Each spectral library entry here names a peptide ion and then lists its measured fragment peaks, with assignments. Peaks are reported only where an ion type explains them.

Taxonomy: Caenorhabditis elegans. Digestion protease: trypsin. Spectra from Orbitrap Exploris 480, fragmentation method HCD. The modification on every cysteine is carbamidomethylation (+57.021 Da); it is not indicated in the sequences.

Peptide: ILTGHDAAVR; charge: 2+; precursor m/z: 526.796
175.118 23 y1
199.179 66 a2
227.175 34 b2
334.675 31 y6^2
363.186 31 y7^2
404.703 15 y8-H2O^2
413.710 71 y8^2
416.259 22 y4
461.246 12 y9-H2O^2
470.254 49 y9^2
517.788 10 p-H2O^2
518.288 11 p-H2O^2 M+1
531.287 29 y5
668.342 13 y6
725.362 36 y7
826.412 100 y8
939.502 12 y9
Conf.: confident

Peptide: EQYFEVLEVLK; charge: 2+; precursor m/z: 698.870
120.080 41 imm F
136.075 100 imm Y
147.112 24 y1
240.097 54 b2-H2O
258.108 31 b2
260.196 22 y2
277.117 14 FE internal
342.204 12 EVL internal
359.262 19 y3
403.161 30 b3-H2O
440.180 12 YFE internal
488.308 17 y4
601.391 19 y5
829.503 49 y7
976.567 55 y8
1139.630 40 y9
Conf.: confident

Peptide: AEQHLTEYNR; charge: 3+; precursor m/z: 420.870
136.075 100 imm Y
158.092 6 y1-NH3
173.091 41 a2
175.118 20 y1
201.086 14 b2
215.137 7 LT internal
251.149 7 HL internal
266.123 5 QH internal
272.133 4 y2-NH3
289.160 8 y2
377.155 8 EQH-H2O internal
395.168 9 EQH internal
452.222 24 y3
457.721 6 y7-H2O^2
466.200 4 b4
466.729 17 y7^2
521.752 15 y8-H2O^2
522.250 21 y8-NH3^2
581.269 18 y4
586.275 13 y9-H2O^2
595.279 6 y9^2
665.283 5 y5-NH3
682.312 42 y5
777.383 5 y6-H2O
795.396 39 y6
932.462 6 y7
Conf.: confident

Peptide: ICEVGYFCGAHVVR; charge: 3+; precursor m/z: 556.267
120.080 87 imm F
133.043 3 imm C(cam)
136.075 100 imm Y
175.118 17 y1
246.128 3 a2
274.121 6 b2
274.188 3 y2
391.187 2 y7-NH3^2
399.704 4 y7^2
403.167 3 b3
473.240 5 y8^2
510.315 5 y4
583.278 9 y10^2
632.820 6 y11^2
638.368 8 y6
688.824 2 y12-NH3^2
697.349 3 y12^2
798.402 9 y7
945.473 9 y8
1165.552 9 y10
Conf.: confident

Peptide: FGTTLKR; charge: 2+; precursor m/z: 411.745
120.080 100 imm F
159.075 2 GT internal
175.118 21 y1
177.101 11 a2
185.092 1 TT-H2O internal
187.141 2 TL-CO internal
197.128 1 TL-H2O internal
203.101 1 TT internal
205.096 17 b2
215.138 2 TL internal
242.186 1 LK internal
250.168 1 y4-H2O^2
259.175 5 y4^2
286.186 1 y2-NH3
288.133 2 b3-H2O
300.693 12 y5-H2O^2
303.214 7 y2
306.144 3 b3
309.698 15 y5^2
329.204 14 y6-H2O^2
338.209 23 y6^2
389.183 3 b4-H2O
402.738 19 p-H2O^2
416.295 11 y3
517.343 22 y4
601.364 2 y5-NH3
618.390 24 y5
657.400 8 y6-H2O
675.412 51 y6
Conf.: confident